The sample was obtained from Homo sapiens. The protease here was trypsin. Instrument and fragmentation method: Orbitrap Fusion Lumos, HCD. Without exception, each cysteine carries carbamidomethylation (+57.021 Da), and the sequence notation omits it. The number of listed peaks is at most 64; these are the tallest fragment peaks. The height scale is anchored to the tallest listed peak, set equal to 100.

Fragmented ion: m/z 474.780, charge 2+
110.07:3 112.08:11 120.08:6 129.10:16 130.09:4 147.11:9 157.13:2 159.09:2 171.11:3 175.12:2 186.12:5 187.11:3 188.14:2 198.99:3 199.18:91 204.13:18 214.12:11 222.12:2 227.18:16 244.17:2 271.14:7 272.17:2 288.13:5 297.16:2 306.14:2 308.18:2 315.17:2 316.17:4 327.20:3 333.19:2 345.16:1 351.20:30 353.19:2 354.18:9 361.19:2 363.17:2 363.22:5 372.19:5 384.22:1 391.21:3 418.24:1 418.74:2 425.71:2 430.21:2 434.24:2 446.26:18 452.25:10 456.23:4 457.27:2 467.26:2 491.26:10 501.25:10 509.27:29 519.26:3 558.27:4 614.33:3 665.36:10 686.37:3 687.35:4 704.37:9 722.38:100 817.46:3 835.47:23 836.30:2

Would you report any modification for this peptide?
Reportable modification: yes; formylation on K4.

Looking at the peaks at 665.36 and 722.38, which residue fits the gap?
The match is glycine (G): gap 57.02, residue mass 57.02.

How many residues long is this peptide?
9 residues long.

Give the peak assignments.
120.08 [imm(F)], 129.10 [y1-H2O], 130.09 [y1-NH3], 147.11 [y1], 171.11 [int. LG], 186.12 [y2-H2O], 187.11 [y2-NH3], 199.18 [a2], 204.13 [y2], 214.12 [int. GK[+27.9949]], 227.18 [b2], 271.14 [int. GK[+27.9949]G], 288.13 [int. GTF-H2O], 297.16 [int. K[+27.9949]GT-H2O], 306.14 [int. GTF], 315.17 [int. K[+27.9949]GT], 327.20 [int. LGK[+27.9949]], 333.19 [y6(2+)], 351.20 [y3], 363.17 [int. GTFG], 372.19 [int. GK[+27.9949]GT], 384.22 [int. LGK[+27.9949]G], 418.24 [y8(2+)], 434.24 [y4-H2O], 452.25 [y4], 491.26 [y5-H2O], 509.27 [y5], 665.36 [y6], 704.37 [y7-H2O], 722.38 [y7], 817.46 [y8-H2O], 835.47 [y8]

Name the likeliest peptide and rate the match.
1) LLGK[+27.9949]GTFGK, high, 90%

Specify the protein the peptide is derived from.
RAC-beta serine/threonine-protein kinase (AKT2, P31751), residues 157 to 165; number of other genes with the same peptide: 2.